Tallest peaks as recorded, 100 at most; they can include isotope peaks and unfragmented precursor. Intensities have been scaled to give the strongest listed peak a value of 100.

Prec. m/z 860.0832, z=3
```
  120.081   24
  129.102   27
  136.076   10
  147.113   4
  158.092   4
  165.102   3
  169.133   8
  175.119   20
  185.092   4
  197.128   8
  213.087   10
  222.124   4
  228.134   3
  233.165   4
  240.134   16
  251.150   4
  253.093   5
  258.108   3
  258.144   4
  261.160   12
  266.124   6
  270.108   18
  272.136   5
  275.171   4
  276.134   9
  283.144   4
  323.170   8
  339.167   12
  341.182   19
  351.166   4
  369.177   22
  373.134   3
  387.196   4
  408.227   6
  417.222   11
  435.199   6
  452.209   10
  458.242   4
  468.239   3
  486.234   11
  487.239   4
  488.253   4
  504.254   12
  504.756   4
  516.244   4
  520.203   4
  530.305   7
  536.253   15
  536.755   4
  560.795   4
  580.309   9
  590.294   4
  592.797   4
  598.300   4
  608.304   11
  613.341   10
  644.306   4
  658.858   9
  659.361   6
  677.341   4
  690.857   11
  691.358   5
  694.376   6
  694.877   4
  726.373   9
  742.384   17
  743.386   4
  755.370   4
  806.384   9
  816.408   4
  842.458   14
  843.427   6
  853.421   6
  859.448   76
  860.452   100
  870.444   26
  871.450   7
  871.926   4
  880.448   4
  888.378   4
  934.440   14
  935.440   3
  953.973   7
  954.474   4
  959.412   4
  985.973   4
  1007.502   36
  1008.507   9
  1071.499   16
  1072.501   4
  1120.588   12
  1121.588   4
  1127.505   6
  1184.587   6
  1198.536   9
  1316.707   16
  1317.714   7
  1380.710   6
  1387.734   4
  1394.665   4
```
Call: (pyro)-QKPDGVFQEDAPVIHQEM(ox)IGGQR 99%
PTMs: cyclisation to pyroglutamate on the N-terminus and oxidation on M18; Chemical formula: C111H172N32O37S
Peaks accounted for: 175.119 (y1), 417.222 (y4), 530.305 (y5), 677.341 (y6), 806.384 (y7), 934.440 (y8), 1071.499 (y9), 536.253 (y9 2+), 1184.587 (y10), 592.797 (y10 2+), 1380.710 (y12), 690.857 (y12 2+), 726.373 (y13 2+), 985.973 (y17 2+), 240.134 (b2), 452.209 (b4), 608.304 (b6), 755.370 (b7), 1127.505 (b10), 1198.536 (b11), 1394.665 (b13), 158.092 (y1-NH3), 613.341 (y6-CH4SO), 742.384 (y7-CH4SO), 870.444 (y8-CH4SO), 1007.502 (y9-CH4SO), 504.254 (y9-CH4SO 2+), 1120.588 (y10-CH4SO), 560.795 (y10-CH4SO 2+), 1316.707 (y12-CH4SO), 658.858 (y12-CH4SO 2+), 694.376 (y13-CH4SO 2+), 953.973 (y17-CH4SO 2+), 222.124 (b2-H2O), 590.294 (b6-H2O), 580.309 (a6), 228.134 (int IGG), 270.108 (int PDG), 341.182 (int KPD), 369.177 (int PDGV), 373.134 (int QED), 516.244 (int PDGVF), 520.203 (int FQED), 644.306 (int PDGVFQ), 120.081 (immonium F), 504.756 (y9-CH4SO 2+ M+1), 536.755 (y9 2+ M+1), 659.361 (y12-CH4SO 2+ M+1), 691.358 (y12 2+ M+1), 694.877 (y13-CH4SO 2+ M+1), 743.386 (y7-CH4SO M+1), 871.450 (y8-CH4SO M+1), 935.440 (y8 M+1), 954.474 (y17-CH4SO 2+ M+1), 1008.507 (y9-CH4SO M+1), 1072.501 (y9 M+1), 1121.588 (y10-CH4SO M+1), 1317.714 (y12-CH4SO M+1)

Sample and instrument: Digest: trypsin. The spectra were recorded on Q Exactive.